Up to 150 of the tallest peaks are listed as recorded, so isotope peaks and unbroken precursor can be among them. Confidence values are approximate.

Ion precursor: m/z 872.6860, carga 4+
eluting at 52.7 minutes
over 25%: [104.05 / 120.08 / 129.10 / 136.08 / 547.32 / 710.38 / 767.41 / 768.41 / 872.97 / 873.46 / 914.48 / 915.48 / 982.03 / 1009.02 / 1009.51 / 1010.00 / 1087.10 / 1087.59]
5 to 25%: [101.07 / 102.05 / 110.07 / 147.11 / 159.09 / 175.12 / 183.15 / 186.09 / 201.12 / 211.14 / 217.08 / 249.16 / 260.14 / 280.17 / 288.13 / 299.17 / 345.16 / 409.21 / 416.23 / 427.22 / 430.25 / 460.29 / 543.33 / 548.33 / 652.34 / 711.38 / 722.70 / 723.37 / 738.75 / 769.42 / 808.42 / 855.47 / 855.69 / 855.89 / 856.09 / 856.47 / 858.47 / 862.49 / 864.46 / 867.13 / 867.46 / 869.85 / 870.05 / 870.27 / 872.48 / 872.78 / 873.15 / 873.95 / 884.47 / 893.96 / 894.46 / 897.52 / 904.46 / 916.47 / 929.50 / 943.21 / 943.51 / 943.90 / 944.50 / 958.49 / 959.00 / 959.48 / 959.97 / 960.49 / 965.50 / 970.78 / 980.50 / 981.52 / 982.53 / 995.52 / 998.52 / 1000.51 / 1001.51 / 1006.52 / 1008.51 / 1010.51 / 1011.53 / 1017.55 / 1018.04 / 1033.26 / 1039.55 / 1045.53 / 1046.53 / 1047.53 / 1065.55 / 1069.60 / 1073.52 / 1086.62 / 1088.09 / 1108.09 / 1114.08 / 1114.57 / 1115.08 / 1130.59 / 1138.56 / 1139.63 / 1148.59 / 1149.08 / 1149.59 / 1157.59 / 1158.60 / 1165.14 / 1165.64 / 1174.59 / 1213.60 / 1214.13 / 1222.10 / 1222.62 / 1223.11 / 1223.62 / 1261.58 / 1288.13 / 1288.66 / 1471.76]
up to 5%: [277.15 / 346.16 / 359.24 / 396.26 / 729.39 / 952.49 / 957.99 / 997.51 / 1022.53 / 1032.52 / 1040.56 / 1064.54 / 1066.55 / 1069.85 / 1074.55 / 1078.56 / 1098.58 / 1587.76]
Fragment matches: 175.12 (y1 +R) | 359.24 (y3 +AI) | 460.29 (y4 +T) | 547.32 (y5 +S) | 710.38 (y6 +Y) | 767.41 (y7 +G) | 914.48 (y8 +F) | 1045.53 (y9 +M) | 1261.58 (y11 +SE) | 186.09 (b2 +GQ) | 299.17 (b3 +I) | 1073.52 (b10) | 1587.76 (b15) | 893.96 (b17^2 +KA) | 959.48 (b18^2 +M) | 1009.02 (b19^2 +V) | 1114.08 (b21^2 +PL) | 1157.59 (b22^2 +S) | 1222.10 (b23^2 +E) | 998.52 (y18-18^2) | 1000.51 (b19-17^2) | 1148.59 (b22-18^2) | 1149.08 (b22-17^2) | 1213.60 (b23-17^2) | 183.15 (int PL-28) | 201.12 (int IS) | 211.14 (int PL) | 217.08 (int SE) | 427.22 (int PLSE) | 430.25 (int KAMV) | 101.07 (immonium Q) | 102.05 (immonium E) | 104.05 (immonium M) | 120.08 (immonium F) | 136.08 (immonium Y) | 548.33 (y5 M+1) | 711.38 (y6 M+1) | 768.41 (y7 M+1) | 769.42 (y7 M+2) | 894.46 (b17^2 M+1) | 915.48 (y8 M+1) | 959.97 (b18^2 M+1) | 1009.51 (b19^2 M+1) | 1010.00 (b19^2 M+2) | 1010.51 (b19^2 M+3) | 1046.53 (y9 M+1) | 1047.53 (y9 M+2)
What it could be:
* GQISNMENKANACILKAMVPLSEMFGYSTAIR [very likely]
PTMs: none; Chemical formula: C150H247N41O46S4; Matched intensity: 45%; Backbone bonds with an ion: 17 of 31; Organism: Akkermansia muciniphila; Precursor neutral mass: 3486.715 Da; Stretches of unproven order: G1-Q2, S4-A10, N11-L15, K16-A17, P20-L21, A30-I31

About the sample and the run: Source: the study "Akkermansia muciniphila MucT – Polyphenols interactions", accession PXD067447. Sample origin: Akkermansia muciniphila ATCC BAA-835. The sample: strain: MucT (ATCC BAA-835); material: cells; medium: basal medium; treatment: vehicle control; time: 12 h. Protease used: trypsin. Fragmentation: HCD; instrument: Orbitrap Exploris 480.